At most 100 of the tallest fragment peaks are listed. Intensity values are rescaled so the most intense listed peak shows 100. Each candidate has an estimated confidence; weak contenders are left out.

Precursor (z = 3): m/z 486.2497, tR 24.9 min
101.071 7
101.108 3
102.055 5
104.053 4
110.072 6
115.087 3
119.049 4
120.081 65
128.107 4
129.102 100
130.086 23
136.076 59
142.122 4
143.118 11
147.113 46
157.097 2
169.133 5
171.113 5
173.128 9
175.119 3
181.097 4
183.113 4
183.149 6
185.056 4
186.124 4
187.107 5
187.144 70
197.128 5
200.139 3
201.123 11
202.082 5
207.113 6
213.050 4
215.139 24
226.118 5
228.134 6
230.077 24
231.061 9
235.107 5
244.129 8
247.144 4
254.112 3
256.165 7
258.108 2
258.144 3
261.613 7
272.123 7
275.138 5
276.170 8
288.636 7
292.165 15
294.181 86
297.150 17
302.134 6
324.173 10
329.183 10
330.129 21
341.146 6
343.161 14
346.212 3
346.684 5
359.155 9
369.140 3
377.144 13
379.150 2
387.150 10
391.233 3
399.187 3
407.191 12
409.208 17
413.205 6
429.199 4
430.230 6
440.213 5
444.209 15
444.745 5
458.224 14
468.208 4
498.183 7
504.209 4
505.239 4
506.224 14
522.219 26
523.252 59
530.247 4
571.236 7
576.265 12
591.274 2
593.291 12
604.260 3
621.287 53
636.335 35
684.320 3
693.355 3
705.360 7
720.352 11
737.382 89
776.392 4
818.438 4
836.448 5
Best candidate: YKDDVVTINDFK
Est. probability: 99%
Formula: C66H101N15O22 | Mass error: +1.9 ppm | Backbone bonds with an ion: 10 of 11 | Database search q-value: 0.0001 | Precursor neutral mass: 1455.727 Da
Annotation:
imm(K)	101.108
imm(F)	120.081
y1-H2O	129.102
y1-NH3	130.086
imm(Y)	136.076
y1	147.113
VT-CO internal	173.128
VT-H2O internal	183.113
TI-CO internal	187.144
TI-H2O internal	197.128
IN-CO internal	200.139
VT internal	201.123
ND-CO internal	202.082
TI internal	215.139
IN internal	228.134
ND internal	230.077
DD internal	231.061
KD internal	244.129
b4²⁺	261.613
b2-NH3	275.138
y2-H2O	276.170
b2	292.165
y2	294.181
TIN internal	329.183
DDV internal	330.129
IND internal	343.161
KDD internal	359.155
NDF internal	377.144
b3	407.191
y3	409.208
DDVV internal	429.199
TIND internal	444.209
KDDV internal	458.224
b4-H2O	504.209
y4-H2O	505.239
y4-NH3	506.224
b4	522.219
y4	523.252
a5	593.291
b5-NH3	604.260
b5	621.287
y5	636.335
b6	720.352
y6	737.382
y7-H2O	818.438
y7	836.448

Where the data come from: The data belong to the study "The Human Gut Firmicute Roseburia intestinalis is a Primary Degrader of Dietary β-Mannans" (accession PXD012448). The biological source of the sample is Roseburia intestinalis L1-82. Conditions of this sample: strain: L1-82; genome: PRJNA30005; medium: YCFA with 0.5% glucose; time: mid-exponential phase. Digestion: trypsin. Peptides were fragmented with HCD and the spectra were recorded on Q Exactive.